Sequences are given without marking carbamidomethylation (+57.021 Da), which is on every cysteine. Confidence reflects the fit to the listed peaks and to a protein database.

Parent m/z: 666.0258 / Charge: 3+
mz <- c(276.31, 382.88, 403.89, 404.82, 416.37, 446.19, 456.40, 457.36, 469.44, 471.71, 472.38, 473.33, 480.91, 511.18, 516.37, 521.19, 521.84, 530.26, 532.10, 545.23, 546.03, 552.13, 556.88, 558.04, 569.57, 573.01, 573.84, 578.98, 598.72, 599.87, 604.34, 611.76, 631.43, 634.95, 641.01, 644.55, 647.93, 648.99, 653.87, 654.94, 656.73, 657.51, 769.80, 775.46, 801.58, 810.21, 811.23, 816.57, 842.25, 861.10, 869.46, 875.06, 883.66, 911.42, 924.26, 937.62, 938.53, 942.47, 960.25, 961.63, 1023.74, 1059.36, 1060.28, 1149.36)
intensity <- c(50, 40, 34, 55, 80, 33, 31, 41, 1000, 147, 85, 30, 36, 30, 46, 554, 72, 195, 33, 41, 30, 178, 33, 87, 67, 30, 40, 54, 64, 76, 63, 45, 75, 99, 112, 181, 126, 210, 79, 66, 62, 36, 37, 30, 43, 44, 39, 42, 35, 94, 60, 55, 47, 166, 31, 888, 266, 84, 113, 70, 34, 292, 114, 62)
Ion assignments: 446.19 -> y4, 937.62 -> y9, 469.44 -> y9^2, 960.25 -> b10, 1059.36 -> b11, 530.26 -> b11^2, 861.10 -> b18^2, 911.42 -> b19^2, 558.04 -> b6-18, 471.71 -> b10-18^2, 521.19 -> b11-18^2, 942.47 -> y19^2 or b10-18, 938.53 -> y9 isotope, 1060.28 -> b11 isotope
What it could be: {"LGTCGSPAESVPPLALAVTR": "90%"}
Modified residues: only the fixed ones
Elemental formula: C86H146N24O28S
Precursor mass error: +4.8 ppm
Intensity explained: 57%
Bond coverage: 5 of 19
Source protein: Nucleoside phosphorylase, putative (Tb08.29H22.830, Q57VZ2)
Observed mass: 1995.056 Da
Order not fixed by the main ion series: L1-S10, P12-L16, A17-V18

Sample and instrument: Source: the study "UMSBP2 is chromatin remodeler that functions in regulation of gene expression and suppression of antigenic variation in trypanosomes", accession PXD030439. Taxonomy: Trypanosoma brucei. Recorded for this sample: material: cell lysate; treatment: affinity pull-down with TbUMSBP2 bait; extract: high-salt eluate, SDS-PAGE gel band, tryptic digest. Digestion enzyme: trypsin. Tandem mass spectra were obtained on LTQ Orbitrap by means of CID fragmentation. Fragment m/z values are accurate only to about 0.5.